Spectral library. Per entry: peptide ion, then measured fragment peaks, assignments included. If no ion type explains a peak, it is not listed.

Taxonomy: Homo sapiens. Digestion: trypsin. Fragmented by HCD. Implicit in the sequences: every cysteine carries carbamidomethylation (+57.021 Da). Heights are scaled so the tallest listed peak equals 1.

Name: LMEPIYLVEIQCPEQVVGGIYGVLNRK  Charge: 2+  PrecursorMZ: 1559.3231
1916.993,0.18 "y17"
1788.934,0.27 "y16"
1628.905,0.55 "y15"
1402.810,0.12 "y13"
1373.240,0.24 "y24^2+i"
1372.738,0.13 "y24^2"
1274.752,0.15 "y12"
1175.684,0.35 "y11"
1088.565,0.24 "b9"
1076.616,0.57 "y10"
1019.596,0.13 "y9"
959.523,0.29 "b8"
860.455,0.37 "b7"
849.490,0.40 "y7"
832.463,0.11 "y7-NH3"
747.371,0.56 "b6"
719.377,0.13 "a6"
715.401,0.56 "int PIYLVE"
686.428,0.37 "y6"
586.359,0.47 "int PIYLV"
584.309,0.27 "b5"
556.314,0.14 "a5"
530.339,0.37 "y4"
505.264,0.15 "int YLVE"
503.249,0.11 "int EPIY"
487.289,0.96 "int PIYL"
471.225,0.29 "b4"
417.255,0.23 "y3"
390.237,0.10 "int IYL"
376.221,0.12 "int YLV"
374.206,1.00 "int PIY"
374.173,0.30 "b3"
358.141,0.13 "int MEP"
342.201,0.11 "int LVE"
340.185,0.10 "int EPI"
303.213,0.11 "y2"
277.153,0.22 "int IY"
261.089,0.15 "int ME"
249.159,0.10 "int IY-CO"
245.131,0.36 "b2"
227.102,0.11 "int EP"
217.136,0.34 "a2"
211.143,0.48 "int PI"
183.148,0.49 "int PI-CO"
136.075,0.10 "Imm-Y"
Est. probability: 0.99